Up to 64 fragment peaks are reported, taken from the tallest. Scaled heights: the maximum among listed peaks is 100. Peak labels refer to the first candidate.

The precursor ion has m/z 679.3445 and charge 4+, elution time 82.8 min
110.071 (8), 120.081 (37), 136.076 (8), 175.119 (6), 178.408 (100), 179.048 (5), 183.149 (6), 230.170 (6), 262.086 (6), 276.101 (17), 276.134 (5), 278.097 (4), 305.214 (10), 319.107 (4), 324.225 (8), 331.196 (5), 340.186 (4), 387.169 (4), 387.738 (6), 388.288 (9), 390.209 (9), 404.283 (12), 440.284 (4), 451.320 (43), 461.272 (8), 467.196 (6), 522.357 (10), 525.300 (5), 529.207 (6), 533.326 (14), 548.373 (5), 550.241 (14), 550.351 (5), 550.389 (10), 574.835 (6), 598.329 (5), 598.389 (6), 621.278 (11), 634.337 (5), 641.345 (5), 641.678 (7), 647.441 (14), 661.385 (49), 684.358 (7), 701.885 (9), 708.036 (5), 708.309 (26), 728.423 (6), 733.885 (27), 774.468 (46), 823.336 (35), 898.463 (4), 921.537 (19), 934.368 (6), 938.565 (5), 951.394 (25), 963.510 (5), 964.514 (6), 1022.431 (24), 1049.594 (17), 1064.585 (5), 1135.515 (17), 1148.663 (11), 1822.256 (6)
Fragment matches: y1 +R (175.119), y3 +SQ (390.209), y4 +C(+57.02) (550.241), y5 +A (621.278), y6 +S (708.309), y7 +D (823.336), y8 +Q (951.394), y9 +A (1022.431), y10 +L (1135.515), b1 +(+304.21)-V (404.283), b2 +E (533.326), b3 +Q (661.385), b4 +L (774.468), b5 +F (921.537), b6 +Q (1049.594), b7 +V (1148.663), y8-NH3 (934.368), y8-H2O^2+ (467.196), int(M(+15.99)N) (262.086), int(FQ) (276.134), int(M(+15.99)NG) (319.107), immonium F (120.081), intact tag (305.214)
Top candidate: (+304.21)-VEQLFQVM(+15.99)NGILAQDSAC(+57.02)SQR
Confidence: 0.99
Modified residues: a TMTpro tag on the N-terminus, oxidation on M8 and carbamidomethylation on C18
Calculated mass: 2713.3488 Da
Share of listed intensity explained: 50%
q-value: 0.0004
Residues the ladder does not order: M8-I11, S19-Q20

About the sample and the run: Species of origin: Homo sapiens. Sample details: strain: HCT116; material: cell lysate; extract: soluble fraction after 48-58 °C heat gradient; multiplexed treatments: water control, O-acetyl-ADP-ribose, ADP-ribose, nicotinamide, NAD, AMP (1 mM each). The peptides result from digestion with trypsin. Recorded with HCD fragmentation (instrument: Orbitrap Fusion Lumos).